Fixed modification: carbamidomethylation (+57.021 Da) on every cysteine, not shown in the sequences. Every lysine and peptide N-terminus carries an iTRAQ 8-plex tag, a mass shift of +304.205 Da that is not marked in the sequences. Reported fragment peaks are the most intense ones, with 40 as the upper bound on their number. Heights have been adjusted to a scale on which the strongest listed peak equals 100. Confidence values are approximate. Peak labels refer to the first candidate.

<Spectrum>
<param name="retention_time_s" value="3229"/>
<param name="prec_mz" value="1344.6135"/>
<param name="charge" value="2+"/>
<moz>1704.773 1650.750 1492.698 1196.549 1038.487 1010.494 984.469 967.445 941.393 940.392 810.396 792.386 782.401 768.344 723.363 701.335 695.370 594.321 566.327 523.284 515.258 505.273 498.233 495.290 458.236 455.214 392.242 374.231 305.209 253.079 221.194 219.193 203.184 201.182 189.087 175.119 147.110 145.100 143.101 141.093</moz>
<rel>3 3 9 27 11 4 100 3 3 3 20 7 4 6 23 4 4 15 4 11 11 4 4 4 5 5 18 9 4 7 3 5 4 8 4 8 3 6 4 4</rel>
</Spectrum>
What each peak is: y1 (175.12), b1 (392.24), internal PELD (455.21), y4 (458.24), a2 (495.29), y5-NH3 (498.23), b2-H2O (505.27), y5 (515.26), b2 (523.28), a3 (566.33), b3 (594.32), a4 (695.37), y6 (701.34), b4 (723.36), y13-H2O++ (768.34), a5 (782.40), b5-H2O (792.39), b5 (810.40), y8-NH3 (967.45), y8 (984.47), a7 (1010.49), b7 (1038.49), y10 (1196.55), b11 (1492.70), y14 (1650.75), b13 (1704.77)
Rank 1: SMAESPMPELDPDPWWGPGER - 99%
Modified residues: only the fixed ones | Molecular formula: C112[13C]7H174N29[15N]O37S2 | Monoisotopic mass: 2687.2303 Da | Error: -6.6 ppm | Matched intensity: 82% | Backbone bonds with an ion: 12 of 20 | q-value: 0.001 | Neutral mass: 2687.212 Da

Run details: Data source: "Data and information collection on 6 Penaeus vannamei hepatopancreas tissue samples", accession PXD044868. The sample under study is from Penaeus vannamei. Sample conditions: material: hepatopancreas; treatment: white spot syndrome virus infection; time: 12 h post infection. Protease: trypsin. The instrument was Q Exactive HF.